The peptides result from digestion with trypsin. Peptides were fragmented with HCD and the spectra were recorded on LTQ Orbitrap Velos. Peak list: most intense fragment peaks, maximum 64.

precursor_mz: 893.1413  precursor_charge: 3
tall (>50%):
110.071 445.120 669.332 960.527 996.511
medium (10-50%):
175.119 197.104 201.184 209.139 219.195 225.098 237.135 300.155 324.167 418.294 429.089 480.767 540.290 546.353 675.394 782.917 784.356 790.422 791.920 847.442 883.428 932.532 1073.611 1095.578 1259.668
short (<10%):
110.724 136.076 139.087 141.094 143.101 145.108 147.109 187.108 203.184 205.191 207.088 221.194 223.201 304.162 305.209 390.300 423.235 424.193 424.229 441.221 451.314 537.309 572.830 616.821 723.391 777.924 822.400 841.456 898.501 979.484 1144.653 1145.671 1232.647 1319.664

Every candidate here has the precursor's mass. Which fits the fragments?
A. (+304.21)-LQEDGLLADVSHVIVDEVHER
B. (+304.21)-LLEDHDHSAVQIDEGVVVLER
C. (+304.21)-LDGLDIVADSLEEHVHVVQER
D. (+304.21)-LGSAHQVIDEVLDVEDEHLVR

A, that is, (+304.21)-LQEDGLLADVSHVIVDEVHER.

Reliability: very high
Peak labels: {"y8": 996.511, "imm H": 110.071, "b6": 960.527, "y5": 669.332, "y9": 1095.578, "y7": 883.428, "b1": 418.294, "b5": 847.442, "y1": 175.119, "y6": 784.356, "b4": 790.422, "b2": 546.353, "int(SH)": 225.098, "int(VSH)": 324.167, "y4": 540.290, "b7": 1073.611, "b9": 1259.668, "b12-H2O++": 782.917, "int(HV)": 237.135, "int(HV-CO)": 209.139, "b12++": 791.920, "a6": 932.532, "int(SH-CO)": 197.104, "b3": 675.394, "int(LAD)": 300.155, "y3": 441.221, "y10": 1232.647, "b8": 1144.653, "tag ion": 305.209, "y10++": 616.821, "y2": 304.162, "b13++": 841.456, "y8-NH3": 979.484, "y3-NH3": 424.193, "a1": 390.300, "int(VSHV)": 423.235, "y11": 1319.664, "b8 isotope": 1145.671, "int(VS)": 187.108, "int(SH-H2O)": 207.088}